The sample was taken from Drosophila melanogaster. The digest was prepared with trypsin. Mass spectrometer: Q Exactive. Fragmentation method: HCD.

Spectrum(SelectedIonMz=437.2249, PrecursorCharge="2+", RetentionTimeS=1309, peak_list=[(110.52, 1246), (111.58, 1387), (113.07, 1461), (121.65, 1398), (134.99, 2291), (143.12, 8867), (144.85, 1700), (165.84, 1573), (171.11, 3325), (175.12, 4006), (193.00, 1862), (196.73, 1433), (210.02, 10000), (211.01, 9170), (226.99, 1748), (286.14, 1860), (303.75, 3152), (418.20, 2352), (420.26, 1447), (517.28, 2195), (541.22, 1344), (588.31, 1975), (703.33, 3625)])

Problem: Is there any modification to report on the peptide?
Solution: No.

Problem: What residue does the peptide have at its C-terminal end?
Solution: It is arginine (R).

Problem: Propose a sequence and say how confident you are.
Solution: GLDAVNER
Reliability: confident

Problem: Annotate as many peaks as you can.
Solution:
143.12: a2
171.11: b2
175.12: y1
286.14: b3
418.20: y3
517.28: y4
588.31: y5
703.33: y6

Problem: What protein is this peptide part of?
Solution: Serine/threonine-protein phosphatase 2B catalytic subunit 2 (Pp2B-14D, Q27889), residues 533 to 540 (other genes whose proteins hold it: 2).

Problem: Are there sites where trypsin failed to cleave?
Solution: Missed cleavages: none.

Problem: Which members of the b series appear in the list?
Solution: b2 and b3.

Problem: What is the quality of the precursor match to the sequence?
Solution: With a calculated m/z of 437.2249, the error comes to +0.1 ppm.